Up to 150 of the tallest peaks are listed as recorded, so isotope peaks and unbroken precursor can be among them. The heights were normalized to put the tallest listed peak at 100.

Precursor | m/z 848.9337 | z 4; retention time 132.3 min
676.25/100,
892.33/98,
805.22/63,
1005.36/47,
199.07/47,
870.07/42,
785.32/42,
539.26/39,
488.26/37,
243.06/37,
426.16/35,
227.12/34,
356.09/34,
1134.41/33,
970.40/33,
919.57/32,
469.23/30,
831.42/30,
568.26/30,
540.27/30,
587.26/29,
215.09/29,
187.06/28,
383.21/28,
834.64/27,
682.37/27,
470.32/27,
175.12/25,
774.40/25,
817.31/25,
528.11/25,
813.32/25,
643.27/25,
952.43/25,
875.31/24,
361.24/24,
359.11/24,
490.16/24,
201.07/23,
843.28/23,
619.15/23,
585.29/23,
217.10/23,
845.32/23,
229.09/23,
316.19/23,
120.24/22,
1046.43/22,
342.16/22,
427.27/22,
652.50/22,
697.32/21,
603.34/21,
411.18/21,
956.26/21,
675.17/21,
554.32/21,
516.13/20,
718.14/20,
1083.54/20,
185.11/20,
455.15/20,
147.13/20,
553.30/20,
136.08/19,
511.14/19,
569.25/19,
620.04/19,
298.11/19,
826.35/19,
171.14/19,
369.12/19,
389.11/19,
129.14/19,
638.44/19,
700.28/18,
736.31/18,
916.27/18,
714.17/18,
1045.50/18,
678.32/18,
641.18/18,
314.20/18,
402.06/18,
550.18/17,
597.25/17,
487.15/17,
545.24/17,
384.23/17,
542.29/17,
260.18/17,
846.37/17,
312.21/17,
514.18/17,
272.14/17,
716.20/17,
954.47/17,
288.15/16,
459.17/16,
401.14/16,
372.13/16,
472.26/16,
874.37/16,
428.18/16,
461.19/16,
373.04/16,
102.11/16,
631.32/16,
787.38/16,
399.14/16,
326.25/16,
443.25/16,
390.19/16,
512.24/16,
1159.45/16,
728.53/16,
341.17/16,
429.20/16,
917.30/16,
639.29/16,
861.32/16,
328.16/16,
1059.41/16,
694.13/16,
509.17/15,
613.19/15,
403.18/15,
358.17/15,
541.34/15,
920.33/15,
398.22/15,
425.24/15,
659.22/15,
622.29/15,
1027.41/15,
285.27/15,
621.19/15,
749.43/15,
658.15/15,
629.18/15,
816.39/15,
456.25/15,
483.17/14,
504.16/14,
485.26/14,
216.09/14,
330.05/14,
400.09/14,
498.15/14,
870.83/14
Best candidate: VANDQSIDLVVDANTVAYNSSDVKDITADVLK 0.90
Mods: none; Chemical formula: C145H238N38O55; Calculated mass: 3391.6995 Da; Explained intensity: 8%; Bond coverage: 10 of 31; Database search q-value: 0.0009; Precursor neutral mass: 3391.706 Da; Residues whose order the peaks leave open: V1-A2, D4-D8, L9-N14, A17-K24, D25-T27, A28-V30
What each peak is: 136.08 [Imm-Y] | 147.13 [y1] | 171.14 [b2] | 260.18 [y2] | 285.27 [b3] | 545.24 [y5] | 843.28 [b8] | 870.07 [y16^2+] | 874.37 [y8] | 919.57 [y17^2+] | 970.40 [y18^2+]

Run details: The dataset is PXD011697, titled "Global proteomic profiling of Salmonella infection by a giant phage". Taxon: Salmonella phage SPN3US. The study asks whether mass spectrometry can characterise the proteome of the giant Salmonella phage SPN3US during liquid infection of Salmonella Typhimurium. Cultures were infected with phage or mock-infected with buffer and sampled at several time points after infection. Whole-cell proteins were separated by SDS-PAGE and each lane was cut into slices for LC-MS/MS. Recorded for this sample: material: cells; medium: M9CA medium with glucose. Protein cleavage by trypsin. Tandem mass spectra were obtained on Orbitrap Fusion Lumos. Fragment masses are of low resolution, good to about 0.5 m/z.